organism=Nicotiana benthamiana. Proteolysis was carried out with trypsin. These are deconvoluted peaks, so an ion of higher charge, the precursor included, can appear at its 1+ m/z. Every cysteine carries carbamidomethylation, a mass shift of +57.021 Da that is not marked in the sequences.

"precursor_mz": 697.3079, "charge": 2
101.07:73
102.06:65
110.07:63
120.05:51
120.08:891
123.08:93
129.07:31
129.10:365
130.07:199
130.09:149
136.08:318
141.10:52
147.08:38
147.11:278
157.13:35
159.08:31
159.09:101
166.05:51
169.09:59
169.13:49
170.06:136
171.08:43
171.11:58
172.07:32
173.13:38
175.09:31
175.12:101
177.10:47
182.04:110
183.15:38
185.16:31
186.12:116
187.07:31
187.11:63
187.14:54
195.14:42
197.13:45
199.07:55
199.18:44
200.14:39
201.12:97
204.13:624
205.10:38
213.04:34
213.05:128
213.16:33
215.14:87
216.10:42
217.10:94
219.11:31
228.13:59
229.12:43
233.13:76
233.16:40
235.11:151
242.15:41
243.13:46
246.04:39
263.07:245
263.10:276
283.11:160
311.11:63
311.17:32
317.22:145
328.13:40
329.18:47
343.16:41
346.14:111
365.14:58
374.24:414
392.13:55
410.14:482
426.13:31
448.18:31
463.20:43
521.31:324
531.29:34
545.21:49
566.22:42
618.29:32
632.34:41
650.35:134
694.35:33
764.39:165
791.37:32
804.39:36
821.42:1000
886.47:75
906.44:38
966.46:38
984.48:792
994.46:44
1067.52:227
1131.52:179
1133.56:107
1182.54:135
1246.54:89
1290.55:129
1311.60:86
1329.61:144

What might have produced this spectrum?
FDM(ox)YGNEFGLGK
How sure: almost certain

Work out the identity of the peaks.
imm. E 102.06; imm. F 120.08; y1-18 129.10; y1-17 130.09; imm. Y 136.08; y1 147.11; int GL 171.11; int GN 172.07; int FG-28 177.10; y2-18 186.12; y2-17 187.11; y2 204.13; int FG 205.10; int GLG 228.13; a2 235.11; int DM(ox) 263.07; b2 263.10; int M(ox)Y-28 283.11; int M(ox)Y 311.11; y3 317.22; b3-64 346.14; y4 374.24; b3-18 392.13; b3 410.14; int DM(ox)Y 426.13; int GNEF 448.18; y5 521.31; b5-64 566.22; y6-18 632.34; y6 650.35; y7 764.39; y8-17 804.39; y8 821.42; y9-18 966.46; y9 984.48; y10-64 1067.52; y10 1131.52; y11-64 1182.54; y11 1246.54

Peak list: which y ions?
y1, y2, y3, y4, y5, y6, y7, y8, y9, y10 and y11.

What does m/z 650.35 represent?
m/z 650.35 corresponds to y6, i.e. the last 6 residues (EFGLGK), charge 1+.